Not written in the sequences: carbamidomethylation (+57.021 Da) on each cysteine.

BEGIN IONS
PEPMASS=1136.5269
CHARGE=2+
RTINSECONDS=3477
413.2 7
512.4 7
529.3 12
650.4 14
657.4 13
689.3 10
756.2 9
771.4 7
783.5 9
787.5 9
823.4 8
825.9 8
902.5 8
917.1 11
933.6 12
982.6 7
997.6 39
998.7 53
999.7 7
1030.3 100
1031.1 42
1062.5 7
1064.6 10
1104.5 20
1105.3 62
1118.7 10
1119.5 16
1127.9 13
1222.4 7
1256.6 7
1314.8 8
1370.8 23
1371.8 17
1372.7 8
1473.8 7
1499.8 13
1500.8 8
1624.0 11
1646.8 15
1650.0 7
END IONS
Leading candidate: NVPEWFEGGQMPLHMQM(+15.99)PK
How sure: 65%
Not ruled out: NVPEWFEGGQMPLHM(+15.99)QMPK (confidence 30%)
The doubt is over which residue is modified.
From protein: Large ribosomal subunit protein uL15 (rplO, U1GDN6)
Location: 44-62
Taxon: Cutibacterium granulosum
Fragment matches, assuming the first: 1030.3 (y(17)²⁺); 997.6 (y(8)); 1370.8 (y(12)); 1371.8 (y(12) M+1); 1646.8 (y(14)); 650.4 (y(5)); 1499.8 (y(13)); 657.4 (y(11)²⁺); 1127.9 (parent-H2O²⁺); 917.1 (y(15)²⁺); 787.5 (y(6)); 1500.8 (y(13) M+1); 902.5 (b(7)); 1372.7 (b(12)); 1256.6 (y(10))

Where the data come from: The sample was obtained from Cutibacterium granulosum DSM 20700. The protease here was trypsin. Instrument: Orbitrap Fusion Lumos, CID. Low-resolution MS/MS; allow 0.5 m/z on fragment masses.